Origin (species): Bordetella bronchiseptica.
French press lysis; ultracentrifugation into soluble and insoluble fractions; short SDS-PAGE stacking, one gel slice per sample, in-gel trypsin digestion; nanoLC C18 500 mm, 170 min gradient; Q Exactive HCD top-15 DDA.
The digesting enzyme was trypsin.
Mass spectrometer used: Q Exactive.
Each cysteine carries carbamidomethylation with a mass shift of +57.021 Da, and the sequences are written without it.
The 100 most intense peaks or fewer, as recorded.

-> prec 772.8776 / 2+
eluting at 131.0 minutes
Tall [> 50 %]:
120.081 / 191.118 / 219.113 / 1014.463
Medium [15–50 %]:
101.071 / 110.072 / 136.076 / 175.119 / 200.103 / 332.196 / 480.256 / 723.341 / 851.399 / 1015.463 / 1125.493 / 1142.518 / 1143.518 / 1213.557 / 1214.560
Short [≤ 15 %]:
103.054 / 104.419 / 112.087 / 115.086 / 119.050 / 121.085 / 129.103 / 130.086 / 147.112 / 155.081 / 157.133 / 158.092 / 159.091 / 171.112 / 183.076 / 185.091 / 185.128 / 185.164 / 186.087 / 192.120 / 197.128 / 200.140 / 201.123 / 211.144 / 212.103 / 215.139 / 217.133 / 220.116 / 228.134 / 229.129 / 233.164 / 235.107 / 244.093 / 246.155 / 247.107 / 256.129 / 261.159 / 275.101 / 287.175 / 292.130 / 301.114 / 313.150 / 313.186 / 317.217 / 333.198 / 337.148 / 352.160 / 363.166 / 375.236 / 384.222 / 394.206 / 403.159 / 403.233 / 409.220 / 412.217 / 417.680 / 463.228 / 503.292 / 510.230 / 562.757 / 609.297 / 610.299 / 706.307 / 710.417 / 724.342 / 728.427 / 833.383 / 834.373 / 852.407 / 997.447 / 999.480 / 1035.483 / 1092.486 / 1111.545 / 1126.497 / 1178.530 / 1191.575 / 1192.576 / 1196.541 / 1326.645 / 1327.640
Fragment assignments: y1 = 175.119 | y2 = 246.155 | y3 = 409.220 | y4 = 480.256 | y5 = 609.297 | y6 = 723.341 | y7 = 851.399 | y8 = 1014.463 | y9 = 1142.518 | y10 = 1213.557 | y11 = 1326.645 | b2 = 219.113 | b3 = 332.196 | b4 = 403.233 | y1-NH3 = 158.092 | y2-NH3 = 229.129 | y4-NH3 = 463.228 | y7-H2O = 833.383 | y7-NH3 = 834.373 | y9-NH3 = 1125.493 | y9-H2O++ = 562.757 | y10-NH3 = 1196.541 | a2 = 191.118 | a4 = 375.236 | internal LA-CO = 157.133 | internal LA = 185.128 | internal AQ = 200.103 | internal FL-CO = 233.164 | internal AY = 235.107 | internal NE = 244.093 | internal FL = 261.159 | internal QY = 292.130 | internal LAQ = 313.186 | internal AQY = 363.166 | immonium Q = 101.071 | immonium R-NH3 = 112.087 | immonium F = 120.081 | immonium Y = 136.076 | immonium F M+1 = 121.085 | a2 M+1 = 192.120 | b2 M+1 = 220.116 | b3 M+1 = 333.198 | y5 M+1 = 610.299 | y6 M+1 = 724.342 | y7 M+1 = 852.407 | y8 M+1 = 1015.463 | y9-NH3 M+1 = 1126.497 | y9 M+1 = 1143.518 | y10 M+1 = 1214.560 | y11 M+1 = 1327.640
Peptide call: AFLAQYQNEAYAR
Conf.: 0.99
Other contenders: n/a
Modifications: none; Chemical formula: C70H101N19O21; Calculated monoisotopic mass: 1543.7419 Da; Explained intensity: 79%; Backbone bonds with an ion: 11 of 12; Source protein: 2-oxoacid:ferredoxin/flavodoxin oxidoreductase, gamma subunit (L490_4275, A0ABR4RJK6); Residues whose order the peaks leave open: A1-F2